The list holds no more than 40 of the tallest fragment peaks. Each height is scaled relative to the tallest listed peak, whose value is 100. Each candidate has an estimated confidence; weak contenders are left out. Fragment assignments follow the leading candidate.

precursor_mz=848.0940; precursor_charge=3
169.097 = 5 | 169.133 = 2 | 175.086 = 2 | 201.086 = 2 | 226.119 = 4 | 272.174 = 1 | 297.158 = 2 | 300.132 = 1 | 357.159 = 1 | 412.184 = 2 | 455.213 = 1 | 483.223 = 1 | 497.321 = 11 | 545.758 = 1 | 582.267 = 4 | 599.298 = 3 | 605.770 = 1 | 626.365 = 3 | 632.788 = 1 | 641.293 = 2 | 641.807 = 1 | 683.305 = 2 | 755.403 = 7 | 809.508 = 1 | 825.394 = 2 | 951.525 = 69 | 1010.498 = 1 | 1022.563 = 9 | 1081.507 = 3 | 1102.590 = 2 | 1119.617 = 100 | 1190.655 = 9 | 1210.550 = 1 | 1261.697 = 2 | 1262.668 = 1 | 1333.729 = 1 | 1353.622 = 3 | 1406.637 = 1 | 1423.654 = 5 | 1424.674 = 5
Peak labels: int AE 201.086; b(11)-NH3^2 632.788; b(11)^2 641.293; y(9)-NH3 1102.590; y(9) 1119.617; y(10) 1190.655; y(11) 1261.697; b(13)-NH3 1406.637; b(13) 1423.654
Ranking:
#1 M(ox)ESQKFLAENSAAVYINRVEAR (confidence 0.60)

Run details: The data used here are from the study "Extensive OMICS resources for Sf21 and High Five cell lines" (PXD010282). The study's record names Spodoptera frugiperda and Trichoplusia ni. The sample: strain: High Five; material: cells; extract: tryptic peptides, high pH reversed-phase prefractionated; method: MaxQuant Andromeda peak list, HCD FTMS. Digestion: trypsin. Multiply charged fragments may be listed at their singly charged m/z, since the data were charge-deconvoluted.